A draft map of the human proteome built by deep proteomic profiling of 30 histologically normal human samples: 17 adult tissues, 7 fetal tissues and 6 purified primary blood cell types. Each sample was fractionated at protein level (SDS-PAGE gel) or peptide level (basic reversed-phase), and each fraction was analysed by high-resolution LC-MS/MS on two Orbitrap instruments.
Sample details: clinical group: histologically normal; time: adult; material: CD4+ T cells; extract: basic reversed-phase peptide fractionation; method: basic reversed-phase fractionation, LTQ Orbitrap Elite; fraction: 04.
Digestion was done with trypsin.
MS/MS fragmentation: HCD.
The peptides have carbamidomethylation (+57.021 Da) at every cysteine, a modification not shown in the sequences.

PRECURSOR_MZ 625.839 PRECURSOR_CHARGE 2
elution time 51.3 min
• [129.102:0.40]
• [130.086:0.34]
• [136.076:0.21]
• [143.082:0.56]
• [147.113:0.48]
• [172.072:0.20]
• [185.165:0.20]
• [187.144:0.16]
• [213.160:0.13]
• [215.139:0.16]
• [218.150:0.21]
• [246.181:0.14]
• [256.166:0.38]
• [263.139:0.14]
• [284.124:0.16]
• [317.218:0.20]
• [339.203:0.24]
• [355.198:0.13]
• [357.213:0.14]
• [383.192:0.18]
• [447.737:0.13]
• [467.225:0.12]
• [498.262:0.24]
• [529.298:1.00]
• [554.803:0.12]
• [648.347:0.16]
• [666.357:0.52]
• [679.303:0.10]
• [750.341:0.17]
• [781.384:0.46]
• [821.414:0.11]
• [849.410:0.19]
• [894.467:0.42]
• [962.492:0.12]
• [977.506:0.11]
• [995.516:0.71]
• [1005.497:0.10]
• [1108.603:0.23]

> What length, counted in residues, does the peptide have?
It contains 11 residues.

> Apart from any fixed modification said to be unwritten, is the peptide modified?
Yes, the following: carbamylation on the N-terminus.

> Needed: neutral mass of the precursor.
1249.663 Da, i.e. (m/z − 1.00728) × 2.

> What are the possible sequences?
(carb)-VLTLDHPDAVK (0.99)

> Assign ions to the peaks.
y1-H2O 129.102 | y1-NH3 130.086 | b1 143.082 | y1 147.113 | internal LT-CO 187.144 | internal LT 215.139 | y2 246.181 | b2 256.166 | internal PDA 284.124 | y3 317.218 | b3-H2O 339.203 | b3 357.213 | internal PDAV 383.192 | y8²⁺ 447.737 | internal TLDH 467.225 | y9²⁺ 498.262 | y5 529.298 | y10²⁺ 554.803 | y6-H2O 648.347 | y6 666.357 | y7 781.384 | y8 894.467 | y9-H2O 977.506 | y9 995.516 | b9 1005.497 | y10 1108.603

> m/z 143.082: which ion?
m/z 143.082 corresponds to b1, i.e. the first residue (V), charge 1+.